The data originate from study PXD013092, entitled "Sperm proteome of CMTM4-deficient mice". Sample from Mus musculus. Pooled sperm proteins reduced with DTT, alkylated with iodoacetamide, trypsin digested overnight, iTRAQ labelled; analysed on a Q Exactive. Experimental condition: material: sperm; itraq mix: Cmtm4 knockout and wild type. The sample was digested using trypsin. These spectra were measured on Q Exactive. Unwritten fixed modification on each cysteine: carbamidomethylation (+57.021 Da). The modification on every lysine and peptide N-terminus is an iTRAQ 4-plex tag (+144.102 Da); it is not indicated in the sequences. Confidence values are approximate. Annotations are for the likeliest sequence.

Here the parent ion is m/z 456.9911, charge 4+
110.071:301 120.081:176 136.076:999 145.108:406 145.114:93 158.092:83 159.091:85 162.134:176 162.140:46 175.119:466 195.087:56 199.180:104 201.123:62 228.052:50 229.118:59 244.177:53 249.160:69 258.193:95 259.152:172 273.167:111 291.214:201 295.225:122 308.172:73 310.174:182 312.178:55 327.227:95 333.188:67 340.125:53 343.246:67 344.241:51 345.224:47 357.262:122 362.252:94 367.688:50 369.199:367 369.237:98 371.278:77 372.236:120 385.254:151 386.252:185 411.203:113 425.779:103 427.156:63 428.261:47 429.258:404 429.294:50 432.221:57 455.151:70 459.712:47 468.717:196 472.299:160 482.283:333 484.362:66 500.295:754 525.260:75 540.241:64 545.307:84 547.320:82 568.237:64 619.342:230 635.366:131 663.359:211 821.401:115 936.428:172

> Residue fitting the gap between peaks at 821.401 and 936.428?
A residue mass of 115.027, that of aspartate (D), matches the observed gap of 115.027.

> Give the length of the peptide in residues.
15 residues in total.

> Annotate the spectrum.
175.119 → y1 +R
312.178 → y2 +H
369.199 → y3 +G
482.283 → y4 +L
619.342 → y5 +H
310.174 → y5++
367.688 → y6++ +D
821.401 → y7 +S
411.203 → y7++
936.428 → y8 +D
468.717 → y8++
525.260 → y9++ +I
259.152 → b1 +N
372.236 → b2 +L
429.258 → b3 +G
500.295 → b4 +A
663.359 → b5 +Y
158.092 → y1-NH3
459.712 → y8-H2O++
344.241 → a2
472.299 → a4
635.366 → a5
195.087 → int(GH)
201.123 → int(ID-CO)
229.118 → int(ID)
308.172 → int(HLG)
340.125 → int(SDH)
455.151 → int(DSDH)
110.071 → H immonium
136.076 → Y immonium
145.108 → intact tag

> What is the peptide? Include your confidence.
NLGAYIIDSDHLGHR - 99%